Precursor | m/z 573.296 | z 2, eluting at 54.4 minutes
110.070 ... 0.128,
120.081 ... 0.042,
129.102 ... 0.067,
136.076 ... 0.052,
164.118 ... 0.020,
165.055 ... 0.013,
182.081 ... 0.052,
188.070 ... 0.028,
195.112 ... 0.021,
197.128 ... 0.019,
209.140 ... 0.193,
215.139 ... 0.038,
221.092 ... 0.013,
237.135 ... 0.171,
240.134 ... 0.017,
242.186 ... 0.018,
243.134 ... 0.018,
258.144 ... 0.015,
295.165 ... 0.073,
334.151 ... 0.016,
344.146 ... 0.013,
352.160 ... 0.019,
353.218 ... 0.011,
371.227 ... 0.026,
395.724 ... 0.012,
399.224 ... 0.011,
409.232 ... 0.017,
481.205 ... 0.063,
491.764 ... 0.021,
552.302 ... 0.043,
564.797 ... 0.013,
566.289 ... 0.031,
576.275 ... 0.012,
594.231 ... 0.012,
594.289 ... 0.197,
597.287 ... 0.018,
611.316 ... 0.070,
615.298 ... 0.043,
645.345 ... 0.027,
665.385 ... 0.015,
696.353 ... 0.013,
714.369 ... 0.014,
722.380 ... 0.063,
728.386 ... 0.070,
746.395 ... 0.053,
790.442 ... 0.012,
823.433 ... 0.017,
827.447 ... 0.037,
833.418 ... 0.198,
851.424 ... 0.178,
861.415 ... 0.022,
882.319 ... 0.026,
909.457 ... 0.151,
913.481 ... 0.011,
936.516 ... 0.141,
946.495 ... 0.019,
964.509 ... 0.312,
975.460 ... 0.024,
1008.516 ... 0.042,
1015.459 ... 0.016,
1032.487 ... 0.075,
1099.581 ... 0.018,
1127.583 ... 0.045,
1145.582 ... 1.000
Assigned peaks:
y1 +Y 182.08
y2 +L 295.17
y4 +KE 552.30
y5 +I 665.39
y7 +DE 909.46
y8 +V 1008.52
b2 +HV 237.14
b3 +D 352.16
b4 +E 481.21
b5 +I 594.29
b6 +K 722.38
b7 +E 851.42
b8 +L 964.51
b3-H2O 334.15
b5-H2O 576.28
b7-H2O 833.42
b8-H2O 946.50
a2 209.14
a5 566.29
a7 823.43
a8 936.52
prec 1145.58
int(EI-CO) 215.14
int(KE-H2O) 240.13
int(IK) 242.19
int(EI) 243.13
int(KE) 258.14
int(VDE) 344.15
int(EIK-H2O) 353.22
int(EIK) 371.23
Imm-H 110.07
Imm-Y 136.08
Best match: HVDEIKELY (firm)
Elemental formula: C52H80N12O17
Theoretical neutral mass: 1144.5764 Da
Explained intensity: 79%
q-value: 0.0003
From protein: Multimerin-2 (MMRN2, Q9H8L6)
Residues: 408-416

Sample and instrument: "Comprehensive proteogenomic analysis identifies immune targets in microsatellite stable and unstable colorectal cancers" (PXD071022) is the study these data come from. Origin (species): Homo sapiens. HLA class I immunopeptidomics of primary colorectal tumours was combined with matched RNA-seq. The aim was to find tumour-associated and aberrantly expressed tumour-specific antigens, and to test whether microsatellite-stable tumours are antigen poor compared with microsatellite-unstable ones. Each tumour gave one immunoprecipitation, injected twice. Experimental condition: material: primary tumor tissue (colon); clinical group: colorectal adenocarcinoma; extract: HLA class I peptides (W6/32 immunoprecipitation). A protease was not used on the sample before the peptides were measured. These spectra were measured on Orbitrap Ascend.